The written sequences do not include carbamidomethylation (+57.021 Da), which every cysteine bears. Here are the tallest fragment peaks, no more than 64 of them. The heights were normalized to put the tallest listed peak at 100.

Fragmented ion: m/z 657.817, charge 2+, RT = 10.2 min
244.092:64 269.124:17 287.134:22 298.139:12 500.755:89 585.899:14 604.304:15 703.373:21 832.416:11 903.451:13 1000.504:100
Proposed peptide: ADGAPAEVDEKGR [0.99]
Modifications: none; Monoisotopic mass: 1313.6212 Da; Matched intensity: 86%; Bond coverage: 6 of 12; Order not shown by the fragments: A1-G3, D9-R13
Ions assigned: 1000.504 is y9, 500.755 is y9++, 244.092 is b3, 703.373 is y6, 604.304 is y5, 903.451 is y8, 298.139 is int. PAE, 832.416 is y7

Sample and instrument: Recorded for this sample: material: biological traces on historical clothing; extract: SDS-PAGE single band, trypsin digest. Proteolysis was carried out with trypsin. Analysis was carried out on Orbitrap Astral.